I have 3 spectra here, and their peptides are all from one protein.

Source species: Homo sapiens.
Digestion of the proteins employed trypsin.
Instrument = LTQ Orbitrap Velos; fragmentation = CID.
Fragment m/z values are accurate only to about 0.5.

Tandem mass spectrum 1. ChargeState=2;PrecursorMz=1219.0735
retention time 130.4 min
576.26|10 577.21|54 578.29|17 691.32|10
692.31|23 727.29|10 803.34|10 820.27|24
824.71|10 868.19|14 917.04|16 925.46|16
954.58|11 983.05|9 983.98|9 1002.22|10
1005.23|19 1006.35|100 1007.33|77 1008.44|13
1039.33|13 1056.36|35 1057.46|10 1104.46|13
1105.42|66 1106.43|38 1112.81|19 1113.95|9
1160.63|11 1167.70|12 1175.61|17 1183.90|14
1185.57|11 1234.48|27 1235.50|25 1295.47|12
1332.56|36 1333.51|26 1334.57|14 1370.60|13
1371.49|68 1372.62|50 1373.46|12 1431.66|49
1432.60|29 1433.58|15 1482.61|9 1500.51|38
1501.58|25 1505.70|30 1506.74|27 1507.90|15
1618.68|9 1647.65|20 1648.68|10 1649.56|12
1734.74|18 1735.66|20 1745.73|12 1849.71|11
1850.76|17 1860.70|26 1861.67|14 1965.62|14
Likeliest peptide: VLIFDDSFEHEVWQDASSFR(+10) (prob. 0.99)
Peak identities:
y5	577.21
y6	692.31
y7	820.27
y8	1006.35
y9	1105.42
y10	1234.48
y11	1371.49
y12	1500.51
y13	1647.65
y14	1734.74
y15	1849.71
y15(2+)	925.46
y16(2+)	983.05
y17(2+)	1056.36
y18(2+)	1112.81
b11	1332.56
b12	1431.66
b14	1745.73
b15	1860.70
y7-NH3	803.34
y12-H2O	1482.61
y19-H2O(2+)	1160.63
y5 13C	578.29
y8 13C	1007.33
y9 13C	1106.43
y10 13C	1235.50
b11 13C	1333.51
y11 13C	1372.62
b12 13C	1432.60
y12 13C	1501.58
y13 13C	1648.68
y14 13C	1735.66
b15 13C	1861.67

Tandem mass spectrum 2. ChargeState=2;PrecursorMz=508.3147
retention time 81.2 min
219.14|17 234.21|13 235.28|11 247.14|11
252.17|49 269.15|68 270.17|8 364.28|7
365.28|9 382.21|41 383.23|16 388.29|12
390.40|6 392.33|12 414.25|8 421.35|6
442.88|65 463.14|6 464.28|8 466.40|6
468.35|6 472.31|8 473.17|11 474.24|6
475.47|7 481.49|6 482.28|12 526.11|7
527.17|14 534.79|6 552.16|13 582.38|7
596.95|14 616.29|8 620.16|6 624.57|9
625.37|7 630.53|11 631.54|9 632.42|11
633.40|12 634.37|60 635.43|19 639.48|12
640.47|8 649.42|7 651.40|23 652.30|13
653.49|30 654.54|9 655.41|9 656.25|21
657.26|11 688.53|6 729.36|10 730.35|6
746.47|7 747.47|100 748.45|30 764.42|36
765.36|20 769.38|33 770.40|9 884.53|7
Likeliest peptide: MHLGLVIPK(+8) (prob. 0.99)
Peak identities:
y2	252.17
y3	365.28
y4	464.28
y6	634.37
y7	747.47
y8	884.53
y8(2+)	442.88
b2	269.15
b3	382.21
b5	552.16
b6	651.40
b7	764.42
y2-H2O	234.21
b3-H2O	364.28
b6-H2O	633.40
b7-H2O	746.47
y6 13C	635.43
b6 13C	652.30
y7 13C	748.45
b7 13C	765.36

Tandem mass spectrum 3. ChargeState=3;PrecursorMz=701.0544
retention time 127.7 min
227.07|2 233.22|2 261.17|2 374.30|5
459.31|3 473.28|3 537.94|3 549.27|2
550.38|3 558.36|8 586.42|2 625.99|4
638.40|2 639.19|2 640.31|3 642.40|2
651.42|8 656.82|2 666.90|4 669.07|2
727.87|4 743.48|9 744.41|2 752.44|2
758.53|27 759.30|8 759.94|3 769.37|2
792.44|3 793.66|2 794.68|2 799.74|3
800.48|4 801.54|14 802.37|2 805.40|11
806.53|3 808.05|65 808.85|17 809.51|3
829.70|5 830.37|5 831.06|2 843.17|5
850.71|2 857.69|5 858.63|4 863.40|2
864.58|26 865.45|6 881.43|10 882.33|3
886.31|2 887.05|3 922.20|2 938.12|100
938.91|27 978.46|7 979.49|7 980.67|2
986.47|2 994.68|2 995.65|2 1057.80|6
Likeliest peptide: LIFIVDVWHPELTPQQR(+10) (prob. 0.99)
Peak identities:
y5	639.19
y7	881.43
y8	978.46
y10(2+)	651.42
y12(2+)	758.53
y13(2+)	808.05
y14(2+)	864.58
y15(2+)	938.12
y16(2+)	994.68
b2	227.07
b3	374.30
b5	586.42
b7	800.48
b8	986.47
b14(2+)	831.06
y7-H2O	863.40
y7 13C	882.33

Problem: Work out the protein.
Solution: Aspartyl/asparaginyl beta-hydroxylase (ASPH, Q12797).

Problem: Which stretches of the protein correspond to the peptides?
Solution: MHLGLVIPK (689-697), VLIFDDSFEHEVWQDASSFR (716-735), LIFIVDVWHPELTPQQR (736-752).

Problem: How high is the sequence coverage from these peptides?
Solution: A total of 46 of 758 residues (6%).